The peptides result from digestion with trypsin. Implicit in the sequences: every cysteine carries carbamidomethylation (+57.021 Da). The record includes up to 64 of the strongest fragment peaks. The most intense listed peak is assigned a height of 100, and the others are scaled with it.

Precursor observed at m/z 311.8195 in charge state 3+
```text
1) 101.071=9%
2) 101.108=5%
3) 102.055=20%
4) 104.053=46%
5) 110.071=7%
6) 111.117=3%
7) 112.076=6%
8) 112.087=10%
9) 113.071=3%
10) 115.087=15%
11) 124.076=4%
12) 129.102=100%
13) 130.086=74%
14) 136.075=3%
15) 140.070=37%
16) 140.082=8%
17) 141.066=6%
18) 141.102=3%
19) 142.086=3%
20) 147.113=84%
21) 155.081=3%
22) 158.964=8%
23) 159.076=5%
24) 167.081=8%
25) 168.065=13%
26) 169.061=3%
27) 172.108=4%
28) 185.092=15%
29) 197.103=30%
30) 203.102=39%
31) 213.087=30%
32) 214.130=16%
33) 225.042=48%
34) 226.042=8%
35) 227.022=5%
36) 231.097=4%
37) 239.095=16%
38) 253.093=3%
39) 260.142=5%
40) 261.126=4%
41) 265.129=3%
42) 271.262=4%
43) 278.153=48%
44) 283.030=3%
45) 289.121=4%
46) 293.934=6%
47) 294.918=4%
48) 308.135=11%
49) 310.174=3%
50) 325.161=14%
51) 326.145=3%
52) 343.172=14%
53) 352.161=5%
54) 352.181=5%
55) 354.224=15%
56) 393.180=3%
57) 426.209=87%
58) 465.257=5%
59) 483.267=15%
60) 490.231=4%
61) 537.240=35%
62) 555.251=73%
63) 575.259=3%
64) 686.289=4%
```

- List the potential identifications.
  TEGRPDMK
Confidence: very high, 99%

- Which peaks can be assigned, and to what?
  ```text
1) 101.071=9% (?)
2) 101.108=5% (Imm-K)
3) 102.055=20% (Imm-E)
4) 104.053=46% (Imm-M)
5) 110.071=7% (?)
6) 111.117=3% (?)
7) 112.076=6% (?)
8) 112.087=10% (Imm-R-NH3)
9) 113.071=3% (?)
10) 115.087=15% (?)
11) 124.076=4% (?)
12) 129.102=100% (y1-H2O)
13) 130.086=74% (y1-NH3)
14) 136.075=3% (?)
15) 140.070=37% (?)
16) 140.082=8% (?)
17) 141.066=6% (?)
18) 141.102=3% (?)
19) 142.086=3% (?)
20) 147.113=84% (y1)
21) 155.081=3% (?)
22) 158.964=8% (?)
23) 159.076=5% (?)
24) 167.081=8% (?)
25) 168.065=13% (?)
26) 169.061=3% (?)
27) 172.108=4% (?)
28) 185.092=15% (?)
29) 197.103=30% (?)
30) 203.102=39% (a2)
31) 213.087=30% (b2-H2O)
32) 214.130=16% (int GR)
33) 225.042=48% (?)
34) 226.042=8% (?)
35) 227.022=5% (?)
36) 231.097=4% (b2)
37) 239.095=16% (?)
38) 253.093=3% (?)
39) 260.142=5% (y2-H2O)
40) 261.126=4% (y2-NH3)
41) 265.129=3% (?)
42) 271.262=4% (?)
43) 278.153=48% (y2)
44) 283.030=3% (?)
45) 289.121=4% (?)
46) 293.934=6% (?)
47) 294.918=4% (?)
48) 308.135=11% (?)
49) 310.174=3% (?)
50) 325.161=14% (?)
51) 326.145=3% (?)
52) 343.172=14% (y6-H2O++)
53) 352.161=5% (?)
54) 352.181=5% (y6++)
55) 354.224=15% (?)
56) 393.180=3% (y3)
57) 426.209=87% (b4-H2O)
58) 465.257=5% (?)
59) 483.267=15% (?)
60) 490.231=4% (y4)
61) 537.240=35% (?)
62) 555.251=73% (?)
63) 575.259=3% (?)
64) 686.289=4% (?)
```

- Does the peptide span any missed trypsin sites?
  There are none.

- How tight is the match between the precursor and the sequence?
  Against the calculated m/z of 311.8201, the error is -2.0 ppm.